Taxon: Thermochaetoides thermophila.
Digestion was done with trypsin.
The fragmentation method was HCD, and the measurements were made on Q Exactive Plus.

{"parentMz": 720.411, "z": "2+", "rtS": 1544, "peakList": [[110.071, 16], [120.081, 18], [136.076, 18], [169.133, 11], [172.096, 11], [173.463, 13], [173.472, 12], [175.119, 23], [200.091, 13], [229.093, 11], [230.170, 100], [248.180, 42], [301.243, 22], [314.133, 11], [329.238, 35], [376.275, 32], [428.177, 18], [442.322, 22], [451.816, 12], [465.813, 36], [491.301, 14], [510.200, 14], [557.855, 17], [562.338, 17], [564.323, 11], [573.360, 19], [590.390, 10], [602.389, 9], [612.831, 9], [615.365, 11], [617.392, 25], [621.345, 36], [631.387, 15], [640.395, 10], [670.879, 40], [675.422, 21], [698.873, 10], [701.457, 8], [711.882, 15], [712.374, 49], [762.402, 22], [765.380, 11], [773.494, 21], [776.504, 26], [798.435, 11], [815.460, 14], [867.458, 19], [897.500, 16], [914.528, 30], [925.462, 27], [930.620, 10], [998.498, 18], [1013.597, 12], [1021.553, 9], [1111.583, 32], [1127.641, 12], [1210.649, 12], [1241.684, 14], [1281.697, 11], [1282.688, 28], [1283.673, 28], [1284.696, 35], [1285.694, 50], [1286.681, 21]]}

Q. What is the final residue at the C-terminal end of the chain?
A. That is cysteine (C).

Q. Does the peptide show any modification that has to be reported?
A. Yes - a TMT 6/10/11-plex tag on the N-terminus, a TMT 6/10/11-plex tag on K4 and carbamidomethylation on C8.

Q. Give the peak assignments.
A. 510.200 y4, 867.458 y5 +K[TMT6plex], 998.498 y6 +M, 1111.583 y7 +L, 329.238 b1 +[TMT6plex]-V, 442.322 b2 +L, 573.360 b3 +M, 930.620 b4 +K[TMT6plex], 465.813 b4++, 557.855 b6++ +PS, 631.387 b7++ +F, 301.243 a1, 602.389 int LMK[TMT6plex], 120.081 imm. F, 230.170 cleaved tag

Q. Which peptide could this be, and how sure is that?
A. [TMT6plex]-VLMK[TMT6plex]PSFC[Carbamidomethyl] - 0.99